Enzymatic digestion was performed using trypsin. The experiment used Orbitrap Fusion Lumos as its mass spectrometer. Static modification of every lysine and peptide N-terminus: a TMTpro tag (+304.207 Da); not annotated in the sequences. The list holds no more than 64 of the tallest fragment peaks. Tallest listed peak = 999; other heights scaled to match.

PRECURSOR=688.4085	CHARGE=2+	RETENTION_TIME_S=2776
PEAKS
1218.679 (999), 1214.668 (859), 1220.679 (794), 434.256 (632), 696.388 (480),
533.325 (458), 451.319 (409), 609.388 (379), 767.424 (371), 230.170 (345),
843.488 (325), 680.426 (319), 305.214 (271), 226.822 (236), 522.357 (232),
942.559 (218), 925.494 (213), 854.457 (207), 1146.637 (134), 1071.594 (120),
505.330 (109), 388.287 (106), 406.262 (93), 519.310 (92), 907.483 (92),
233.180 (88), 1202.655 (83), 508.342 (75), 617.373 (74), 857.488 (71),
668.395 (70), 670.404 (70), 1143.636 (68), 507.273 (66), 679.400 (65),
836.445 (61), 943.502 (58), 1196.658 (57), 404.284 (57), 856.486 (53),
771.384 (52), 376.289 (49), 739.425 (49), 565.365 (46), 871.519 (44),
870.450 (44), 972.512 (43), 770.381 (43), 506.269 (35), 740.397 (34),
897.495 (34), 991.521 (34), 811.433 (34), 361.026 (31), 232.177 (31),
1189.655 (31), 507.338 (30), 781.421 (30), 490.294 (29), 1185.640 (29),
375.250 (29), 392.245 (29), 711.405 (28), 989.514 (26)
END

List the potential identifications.
EVYASAK
Certainty: very strong, 99%

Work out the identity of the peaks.
451.319,y1+
522.357,y2+
609.388,y3+
680.426,y4+
843.488,y5+
942.559,y6+
434.256,b1+
533.325,b2+
696.388,b3+
767.424,b4+
854.457,b5+
925.494,b6+
836.445,b5-H2O+
907.483,b6-H2O+
406.262,a1+
505.330,a2+
668.395,a3+
897.495,a6+
679.400,p-H2O++
305.214,cleaved tag

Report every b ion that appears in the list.
b1, b2, b3, b4, b5 and b6.